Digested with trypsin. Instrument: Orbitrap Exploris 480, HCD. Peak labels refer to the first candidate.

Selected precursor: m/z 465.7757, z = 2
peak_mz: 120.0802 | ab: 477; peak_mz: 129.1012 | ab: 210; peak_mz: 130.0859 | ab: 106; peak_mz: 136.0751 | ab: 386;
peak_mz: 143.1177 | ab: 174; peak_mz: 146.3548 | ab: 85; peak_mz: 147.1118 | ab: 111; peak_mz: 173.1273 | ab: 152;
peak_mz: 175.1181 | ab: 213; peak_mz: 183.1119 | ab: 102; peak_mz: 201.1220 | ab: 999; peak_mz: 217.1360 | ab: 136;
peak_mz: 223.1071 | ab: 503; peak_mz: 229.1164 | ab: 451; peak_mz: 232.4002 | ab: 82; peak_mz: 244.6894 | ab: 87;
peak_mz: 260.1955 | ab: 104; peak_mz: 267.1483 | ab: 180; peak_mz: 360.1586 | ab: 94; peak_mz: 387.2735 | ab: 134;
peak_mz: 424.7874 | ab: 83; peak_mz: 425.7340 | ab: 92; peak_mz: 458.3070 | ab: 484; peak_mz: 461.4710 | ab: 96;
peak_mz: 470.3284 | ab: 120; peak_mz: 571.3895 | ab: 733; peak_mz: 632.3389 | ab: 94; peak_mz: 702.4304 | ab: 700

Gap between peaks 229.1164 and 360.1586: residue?
The match is methionine (M): gap 131.0422, residue mass 131.0405.

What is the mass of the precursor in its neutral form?
That works out to 929.537 Da: (m/z − 1.00728) × 2.

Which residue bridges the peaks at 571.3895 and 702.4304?
A residue mass of 131.0405, that of methionine (M), matches the observed gap of 131.0409.

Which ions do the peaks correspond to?
m/z 175.12: y1
m/z 387.27: y3
m/z 458.31: y4
m/z 571.39: y5
m/z 702.43: y6
m/z 229.12: b2
m/z 360.16: b3
m/z 201.12: a2

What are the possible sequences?
1) DLMLALVR: 99%

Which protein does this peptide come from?
Uncharacterized protein ZK688.5 (ZK688.5, P34675), residues 748 to 755; the same sequence is also encoded elsewhere (other genes: 1).